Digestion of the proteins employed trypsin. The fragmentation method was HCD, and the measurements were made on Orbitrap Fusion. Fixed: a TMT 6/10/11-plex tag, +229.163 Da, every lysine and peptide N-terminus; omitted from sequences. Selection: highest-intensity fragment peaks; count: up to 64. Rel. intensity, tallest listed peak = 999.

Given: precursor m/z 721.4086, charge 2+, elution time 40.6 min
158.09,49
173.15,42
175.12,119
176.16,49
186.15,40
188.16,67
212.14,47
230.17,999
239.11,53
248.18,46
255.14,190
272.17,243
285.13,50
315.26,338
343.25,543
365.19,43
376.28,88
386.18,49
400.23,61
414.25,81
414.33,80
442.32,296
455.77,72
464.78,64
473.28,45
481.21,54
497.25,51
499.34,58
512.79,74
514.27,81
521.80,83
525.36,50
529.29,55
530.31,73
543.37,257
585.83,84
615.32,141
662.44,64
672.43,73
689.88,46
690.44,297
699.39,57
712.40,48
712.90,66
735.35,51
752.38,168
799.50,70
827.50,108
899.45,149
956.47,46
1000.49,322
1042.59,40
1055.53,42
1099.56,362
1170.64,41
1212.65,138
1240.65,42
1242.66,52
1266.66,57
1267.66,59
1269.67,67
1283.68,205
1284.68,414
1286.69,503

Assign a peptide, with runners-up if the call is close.
1. LVTFHTNQPR [99%]

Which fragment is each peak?
230.17	intact tag
343.25	b1
1099.56	y9
315.26	a1
1000.49	y8
690.44	b4
442.32	b2
543.37	b3
272.17	y2
255.14	y2-NH3
752.38	y6
899.45	y7
615.32	y5
175.12	y1
827.50	b5
585.83	b8++
521.80	b7++
414.25	b5++
514.27	y4
414.33	a2
512.79	b7-H2O++
672.43	b4-H2O
455.77	b6-H2O++
799.50	a5
712.90	prec-NH3++
464.78	b6++
662.44	a4
400.23	y3
481.21	int HTNQ
239.11	int HT
497.25	y4-NH3
735.35	y6-NH3
525.36	b3-H2O
285.13	int FH
158.09	y1-NH3
386.18	int TFH
712.40	prec-H2O++
1170.64	b8
1042.59	b7

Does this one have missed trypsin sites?
Missed cleavages: none.